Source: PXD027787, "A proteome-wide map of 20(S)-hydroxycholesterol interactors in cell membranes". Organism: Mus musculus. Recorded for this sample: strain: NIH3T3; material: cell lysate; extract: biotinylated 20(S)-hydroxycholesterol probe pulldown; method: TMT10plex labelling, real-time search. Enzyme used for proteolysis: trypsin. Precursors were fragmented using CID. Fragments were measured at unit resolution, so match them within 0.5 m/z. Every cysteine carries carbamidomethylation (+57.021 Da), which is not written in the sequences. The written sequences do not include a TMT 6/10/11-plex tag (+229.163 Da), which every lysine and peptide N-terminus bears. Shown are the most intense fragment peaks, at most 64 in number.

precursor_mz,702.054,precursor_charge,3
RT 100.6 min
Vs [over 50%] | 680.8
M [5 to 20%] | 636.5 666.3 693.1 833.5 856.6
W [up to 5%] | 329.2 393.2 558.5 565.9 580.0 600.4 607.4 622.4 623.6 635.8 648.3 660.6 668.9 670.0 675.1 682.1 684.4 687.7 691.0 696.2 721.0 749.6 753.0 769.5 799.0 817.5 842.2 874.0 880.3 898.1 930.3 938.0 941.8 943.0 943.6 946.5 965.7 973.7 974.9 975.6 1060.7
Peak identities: 833.5 is y(7)+, 753.0 is y(11)++, 580.0 is b(6)++, 636.5 is b(7)++, 749.6 is b(9)++, 856.6 is b(11)++, 965.7 is b(13)++, 696.2 is prec-H2O+++
First choice: QLESNKIPEVDM(ox)AR (near certain)
Chemical formula: C84[13C]8H156N22[15N]2O29S
Calculated mass: 2103.1400 Da
Bond coverage: 6 of 13
From protein: Prosaposin (Psap, Q61207)
Organism: Mus musculus